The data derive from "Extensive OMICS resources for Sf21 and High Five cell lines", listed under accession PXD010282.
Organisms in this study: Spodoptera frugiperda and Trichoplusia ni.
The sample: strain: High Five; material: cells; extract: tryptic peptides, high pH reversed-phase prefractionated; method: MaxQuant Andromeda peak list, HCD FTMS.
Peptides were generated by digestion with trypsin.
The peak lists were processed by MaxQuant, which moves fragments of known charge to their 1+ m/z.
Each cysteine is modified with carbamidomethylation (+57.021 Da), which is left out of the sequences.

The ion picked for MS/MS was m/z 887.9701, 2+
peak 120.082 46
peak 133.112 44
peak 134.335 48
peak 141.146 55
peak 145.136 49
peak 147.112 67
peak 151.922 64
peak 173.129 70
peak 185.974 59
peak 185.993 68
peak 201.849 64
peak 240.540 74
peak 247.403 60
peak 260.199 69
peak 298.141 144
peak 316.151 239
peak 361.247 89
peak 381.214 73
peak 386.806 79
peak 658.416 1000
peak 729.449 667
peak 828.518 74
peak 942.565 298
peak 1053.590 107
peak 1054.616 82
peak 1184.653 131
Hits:
1. VTDFQNQNVAPSLTLK (prob. 0.99)
Mods: none; Mass error: -0.3 ppm; Intensity explained: 79%; Bonds covered: 9 of 15; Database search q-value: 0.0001; Measured neutral mass: 1773.926 Da; Order taken from the database: V1-D3, F4-Q5, N6-Q7, P11-L13
Identified fragments:
m/z 120.08: Imm-F
m/z 147.11: y1
m/z 173.13: a2
m/z 260.20: y2
m/z 298.14: b3-H2O
m/z 316.15: b3
m/z 361.25: y3
m/z 658.42: y6
m/z 729.45: y7
m/z 828.52: y8
m/z 942.57: y9
m/z 1053.59: y10-NH3
m/z 1184.65: y11